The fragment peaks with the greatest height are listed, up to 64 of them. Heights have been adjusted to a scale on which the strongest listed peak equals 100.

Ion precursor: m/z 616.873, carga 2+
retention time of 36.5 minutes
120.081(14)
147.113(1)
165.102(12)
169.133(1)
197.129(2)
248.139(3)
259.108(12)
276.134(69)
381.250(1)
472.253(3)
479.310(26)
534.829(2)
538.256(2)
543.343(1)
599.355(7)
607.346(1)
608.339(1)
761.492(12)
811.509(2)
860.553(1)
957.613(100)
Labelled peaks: 147.113 is y1 +K; 761.492 is y6; 381.250 is y6^2; 860.553 is y7 +V; 957.613 is y8 +P; 479.310 is y8^2; 543.343 is y9^2 +Q; 276.134 is b2 +FQ; 472.253 is b4 +PV; 534.829 is y9-NH3^2; 259.108 is b2-NH3; 248.139 is a2; 169.133 is internal PV-CO; 197.129 is internal PV; 120.081 is F immonium
Likeliest peptide: FQPVPYILKK
Match probability: 99%
Theoretical neutral mass: 1231.7329 Da | Cleavages seen: 5 of 9 | Measured neutral mass: 1231.731 Da | Order taken from the database: P5-K9

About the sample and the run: Conditions of this sample: run type: standard. Fragmentation: HCD. Sample: chemically synthesised peptides.